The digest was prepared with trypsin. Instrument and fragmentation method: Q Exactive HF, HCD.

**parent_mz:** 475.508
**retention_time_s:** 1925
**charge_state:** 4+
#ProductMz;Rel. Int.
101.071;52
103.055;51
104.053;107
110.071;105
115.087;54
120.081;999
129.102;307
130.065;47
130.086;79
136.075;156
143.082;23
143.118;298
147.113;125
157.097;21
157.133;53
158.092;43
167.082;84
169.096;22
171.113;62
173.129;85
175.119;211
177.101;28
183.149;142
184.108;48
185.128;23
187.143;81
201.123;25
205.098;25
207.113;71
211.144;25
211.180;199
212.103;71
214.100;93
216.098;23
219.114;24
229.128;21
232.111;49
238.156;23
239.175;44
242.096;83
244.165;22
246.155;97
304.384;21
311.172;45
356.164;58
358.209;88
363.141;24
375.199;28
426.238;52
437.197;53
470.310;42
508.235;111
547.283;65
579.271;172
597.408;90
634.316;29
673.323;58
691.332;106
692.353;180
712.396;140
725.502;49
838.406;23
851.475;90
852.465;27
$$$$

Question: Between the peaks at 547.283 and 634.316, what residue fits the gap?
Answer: With a residue mass of 87.032, serine (S) matches the gap of 87.033.

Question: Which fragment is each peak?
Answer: 175.119 y1 +R, 246.155 y2 +A, 375.199 y3 +E, 547.283 y5 +AT, 634.316 y6 +S, 691.332 y7 +G, 838.406 y8 +F, 851.475 b9, 426.238 b9++, 712.396 b15++, 158.092 y1-NH3, 229.128 y2-NH3, 673.323 y7-H2O, 120.081 b3-H2O++, 216.098 int(AGS), 110.071 H immonium

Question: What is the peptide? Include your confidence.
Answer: KAGSTHLGVPIFGSATEAR
Conf.: 0.99

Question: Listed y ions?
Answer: y1, y2, y3, y5, y6, y7 and y8.

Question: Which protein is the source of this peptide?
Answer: CoA-binding domain-containing protein (PCOR1329_LOCUS10561, A0ABN9QFB8, Prorocentrum cordatum), residues 65 to 83.

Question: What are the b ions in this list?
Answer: b9 and b15.

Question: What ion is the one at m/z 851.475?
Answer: The ion at m/z 851.475 is b9, corresponding to the first 9 residues (KAGSTHLGV), charge 1+.